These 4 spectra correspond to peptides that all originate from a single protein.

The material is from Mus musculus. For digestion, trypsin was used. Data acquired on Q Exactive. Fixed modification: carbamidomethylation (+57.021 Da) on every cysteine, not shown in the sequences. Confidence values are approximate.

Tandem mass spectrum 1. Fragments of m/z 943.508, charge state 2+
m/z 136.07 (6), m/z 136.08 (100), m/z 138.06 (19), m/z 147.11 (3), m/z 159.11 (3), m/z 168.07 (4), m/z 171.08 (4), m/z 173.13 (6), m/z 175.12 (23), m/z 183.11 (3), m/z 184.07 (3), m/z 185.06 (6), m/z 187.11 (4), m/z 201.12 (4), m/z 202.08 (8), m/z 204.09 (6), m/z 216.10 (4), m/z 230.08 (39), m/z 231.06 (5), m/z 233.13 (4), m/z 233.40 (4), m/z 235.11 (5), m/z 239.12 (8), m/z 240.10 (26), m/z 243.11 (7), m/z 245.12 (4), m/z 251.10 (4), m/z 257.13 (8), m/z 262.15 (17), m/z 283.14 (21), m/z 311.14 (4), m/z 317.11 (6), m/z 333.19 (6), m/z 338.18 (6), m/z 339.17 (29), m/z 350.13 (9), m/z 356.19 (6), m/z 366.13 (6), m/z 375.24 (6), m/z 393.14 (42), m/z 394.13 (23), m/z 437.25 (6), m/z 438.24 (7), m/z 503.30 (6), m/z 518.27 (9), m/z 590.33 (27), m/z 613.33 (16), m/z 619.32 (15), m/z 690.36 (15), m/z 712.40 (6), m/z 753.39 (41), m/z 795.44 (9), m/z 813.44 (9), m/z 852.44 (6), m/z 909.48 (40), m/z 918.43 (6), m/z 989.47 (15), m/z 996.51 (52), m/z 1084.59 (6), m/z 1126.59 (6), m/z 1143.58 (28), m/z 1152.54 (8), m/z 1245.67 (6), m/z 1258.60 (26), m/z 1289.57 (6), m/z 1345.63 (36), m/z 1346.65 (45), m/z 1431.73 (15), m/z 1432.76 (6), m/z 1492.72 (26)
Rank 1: QQVVSVEEALLATGQWK
Estimated confidence: 0.99
Peaks accounted for:
ion	m/z
y1	147.11
b2-H2O	239.12
b2-NH3	240.10
b2	257.13
y2	333.19
b3-H2O	338.18
b3-NH3	339.17
b3	356.19
b4-H2O	437.25
b4-NH3	438.24
y4	518.27
y5	619.32
y6	690.36

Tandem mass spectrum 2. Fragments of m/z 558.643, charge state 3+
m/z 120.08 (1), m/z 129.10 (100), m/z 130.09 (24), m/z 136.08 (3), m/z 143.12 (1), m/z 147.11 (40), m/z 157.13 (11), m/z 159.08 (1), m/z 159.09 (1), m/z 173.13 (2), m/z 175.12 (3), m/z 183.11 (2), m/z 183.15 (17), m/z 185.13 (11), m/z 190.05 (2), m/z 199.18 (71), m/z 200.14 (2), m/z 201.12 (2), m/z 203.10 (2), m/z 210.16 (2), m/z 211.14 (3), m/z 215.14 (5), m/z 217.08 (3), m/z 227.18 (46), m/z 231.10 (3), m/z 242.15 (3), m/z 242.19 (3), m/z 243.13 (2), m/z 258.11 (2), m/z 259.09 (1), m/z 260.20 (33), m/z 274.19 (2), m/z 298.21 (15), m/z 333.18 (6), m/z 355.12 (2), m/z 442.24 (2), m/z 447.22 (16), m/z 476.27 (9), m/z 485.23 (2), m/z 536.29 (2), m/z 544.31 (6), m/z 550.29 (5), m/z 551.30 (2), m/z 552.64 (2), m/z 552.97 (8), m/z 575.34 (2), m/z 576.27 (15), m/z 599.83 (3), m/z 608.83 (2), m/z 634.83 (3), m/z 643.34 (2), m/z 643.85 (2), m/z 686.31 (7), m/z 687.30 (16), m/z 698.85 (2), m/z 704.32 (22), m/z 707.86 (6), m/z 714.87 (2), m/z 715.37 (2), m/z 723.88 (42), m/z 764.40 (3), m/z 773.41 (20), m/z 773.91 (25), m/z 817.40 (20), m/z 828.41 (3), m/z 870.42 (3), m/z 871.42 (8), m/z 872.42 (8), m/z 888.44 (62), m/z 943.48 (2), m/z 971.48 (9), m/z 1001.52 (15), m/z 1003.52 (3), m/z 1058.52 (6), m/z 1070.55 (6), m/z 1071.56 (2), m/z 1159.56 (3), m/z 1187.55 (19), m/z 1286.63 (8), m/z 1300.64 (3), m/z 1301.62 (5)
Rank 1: KVTEENRELVSELK
Estimated confidence: 0.99
Peaks accounted for:
ion	m/z
y1-H2O	129.10
y1-NH3	130.09
y1	147.11
b2-H2O	210.16
b2-NH3	211.14
y2-H2O	242.19
y2	260.20
y4	476.27
b8-NH3^2	485.23
y9^2	544.31
b9^2	550.29
prec-H2O^3	552.64
prec-NH3^3	552.97
y5	575.34
b10^2	599.83
y10^2	608.83
b11-NH3^2	634.83
b11^2	643.34
b12-H2O^2	698.85
b12^2	707.86
y12-H2O^2	714.87
y12-H2O^2 M+1	715.37
y12^2	723.88
b13^2	764.40
y13^2	773.41
y13^2 M+1	773.91

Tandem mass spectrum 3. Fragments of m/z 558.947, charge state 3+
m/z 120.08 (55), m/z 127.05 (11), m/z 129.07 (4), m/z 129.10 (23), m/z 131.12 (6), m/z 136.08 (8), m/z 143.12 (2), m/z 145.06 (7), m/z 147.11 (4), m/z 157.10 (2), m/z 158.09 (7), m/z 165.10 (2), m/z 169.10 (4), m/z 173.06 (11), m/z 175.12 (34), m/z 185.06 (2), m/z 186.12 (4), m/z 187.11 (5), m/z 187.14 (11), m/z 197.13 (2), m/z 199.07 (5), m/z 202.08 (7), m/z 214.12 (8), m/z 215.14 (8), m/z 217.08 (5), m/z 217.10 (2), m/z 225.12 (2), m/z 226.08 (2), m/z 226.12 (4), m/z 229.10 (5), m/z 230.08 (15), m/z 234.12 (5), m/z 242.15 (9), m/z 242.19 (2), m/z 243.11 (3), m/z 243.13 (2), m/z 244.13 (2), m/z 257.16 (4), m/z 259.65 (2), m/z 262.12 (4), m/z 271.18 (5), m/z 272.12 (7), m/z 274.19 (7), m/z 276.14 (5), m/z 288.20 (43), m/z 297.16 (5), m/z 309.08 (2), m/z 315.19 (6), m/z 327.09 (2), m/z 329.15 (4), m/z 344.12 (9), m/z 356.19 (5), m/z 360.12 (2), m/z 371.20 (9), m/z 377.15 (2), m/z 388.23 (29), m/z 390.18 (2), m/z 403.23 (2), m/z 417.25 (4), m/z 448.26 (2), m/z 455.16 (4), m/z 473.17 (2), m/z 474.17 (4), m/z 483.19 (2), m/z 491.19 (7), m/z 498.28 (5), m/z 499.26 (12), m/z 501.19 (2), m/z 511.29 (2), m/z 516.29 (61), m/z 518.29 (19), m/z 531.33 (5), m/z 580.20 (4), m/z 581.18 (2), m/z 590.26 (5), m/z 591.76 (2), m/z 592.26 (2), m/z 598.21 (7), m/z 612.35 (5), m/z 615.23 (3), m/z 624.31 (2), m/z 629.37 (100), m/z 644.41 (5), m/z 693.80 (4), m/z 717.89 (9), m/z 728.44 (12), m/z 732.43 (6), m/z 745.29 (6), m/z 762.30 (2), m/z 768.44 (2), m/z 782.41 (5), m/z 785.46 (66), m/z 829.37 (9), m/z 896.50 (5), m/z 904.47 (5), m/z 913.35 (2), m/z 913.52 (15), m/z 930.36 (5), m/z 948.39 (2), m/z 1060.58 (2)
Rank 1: GDVNDNFQGVLQNVR
Estimated confidence: 0.99
Peaks accounted for:
ion	m/z
immonium F	120.08
int. GV-CO	129.10
a2	145.06
int. GV	157.10
y1-NH3	158.09
b2	173.06
y1	175.12
int. VN-CO	186.12
int. ND-CO	202.08
int. VN	214.12
int. ND	230.08
int. NF-CO	234.12
int. LQ	242.15
int. QN	243.11
a3	244.13
y2-NH3	257.16
int. NF	262.12
b3	272.12
y2	274.19
int. FQ	276.14
y5^2	315.19
int. DVN	329.15
int. NDN	344.12
int. LQN	356.19
y3-NH3	371.20
int. DNF	377.15
y3	388.23
int. NFQ	390.18
b5-H2O	483.19
int. NDNF	491.19
y4-H2O	498.28
y4-NH3	499.26
b5	501.19
y4	516.29
b6-NH3	598.21
y5-NH3	612.35
b6	615.23
y5	629.37
y6	728.44
b7-NH3	745.29
b7	762.30
y7-NH3	768.44
y7	785.46
y8-NH3	896.50
y8	913.52
b9-NH3	930.36
y9	1060.58

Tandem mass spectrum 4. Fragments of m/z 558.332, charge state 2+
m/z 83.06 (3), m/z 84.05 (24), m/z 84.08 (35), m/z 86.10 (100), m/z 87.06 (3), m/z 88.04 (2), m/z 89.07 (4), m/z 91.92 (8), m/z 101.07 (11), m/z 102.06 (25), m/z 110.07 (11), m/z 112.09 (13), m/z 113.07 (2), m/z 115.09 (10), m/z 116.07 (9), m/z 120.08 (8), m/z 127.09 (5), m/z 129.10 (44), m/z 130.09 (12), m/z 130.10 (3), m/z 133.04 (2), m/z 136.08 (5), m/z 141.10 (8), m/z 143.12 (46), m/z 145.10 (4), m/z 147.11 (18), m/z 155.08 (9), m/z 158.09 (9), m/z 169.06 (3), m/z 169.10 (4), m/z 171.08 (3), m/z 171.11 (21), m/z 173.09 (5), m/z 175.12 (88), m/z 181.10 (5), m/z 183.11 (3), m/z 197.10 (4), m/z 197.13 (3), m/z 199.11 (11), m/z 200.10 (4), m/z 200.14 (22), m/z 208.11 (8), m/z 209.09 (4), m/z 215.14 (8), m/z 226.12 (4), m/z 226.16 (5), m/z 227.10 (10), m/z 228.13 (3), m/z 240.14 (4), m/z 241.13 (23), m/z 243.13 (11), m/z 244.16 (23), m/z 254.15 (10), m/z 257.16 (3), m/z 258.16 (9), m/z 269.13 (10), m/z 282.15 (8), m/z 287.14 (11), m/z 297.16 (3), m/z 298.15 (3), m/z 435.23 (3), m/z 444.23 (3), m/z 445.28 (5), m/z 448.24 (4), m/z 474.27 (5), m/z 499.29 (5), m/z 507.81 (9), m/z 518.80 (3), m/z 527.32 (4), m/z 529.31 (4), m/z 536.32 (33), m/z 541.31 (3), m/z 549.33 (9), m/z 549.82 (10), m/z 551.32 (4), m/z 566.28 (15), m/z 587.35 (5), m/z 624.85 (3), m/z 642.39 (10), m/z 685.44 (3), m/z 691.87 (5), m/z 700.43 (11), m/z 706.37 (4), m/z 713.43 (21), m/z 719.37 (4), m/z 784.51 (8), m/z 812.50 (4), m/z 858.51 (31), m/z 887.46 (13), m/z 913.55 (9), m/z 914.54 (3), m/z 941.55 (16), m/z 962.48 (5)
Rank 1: TRGTLLAVER
Estimated confidence: 0.99
Peaks accounted for:
ion	m/z
immonium E-H2O	84.05
immonium L/I	86.10
immonium E	102.06
immonium R-NH3	112.09
y1-NH3	158.09
y1	175.12
b2-NH3	241.13
b2	258.16
y2-NH3	287.14
b3-NH3	298.15
y4	474.27
y9-NH3^2	499.29
y9^2	507.81
b5	529.31
prec-H2O^2	549.33
prec-NH3^2	549.82
y5	587.35
b6	642.39
a7	685.44
y6	700.43
b7	713.43
a8	784.51
b8	812.50
y8	858.51
a9	913.55
b9	941.55

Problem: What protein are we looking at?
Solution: Thrombospondin-1 (Thbs1, P35441).

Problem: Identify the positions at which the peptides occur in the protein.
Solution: TRGTLLAVER (100-109), QQVVSVEEALLATGQWK (138-154), GDVNDNFQGVLQNVR (202-216), KVTEENRELVSELK (300-313).

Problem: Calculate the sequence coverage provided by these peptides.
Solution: Covered residues: 56/1170 (5%).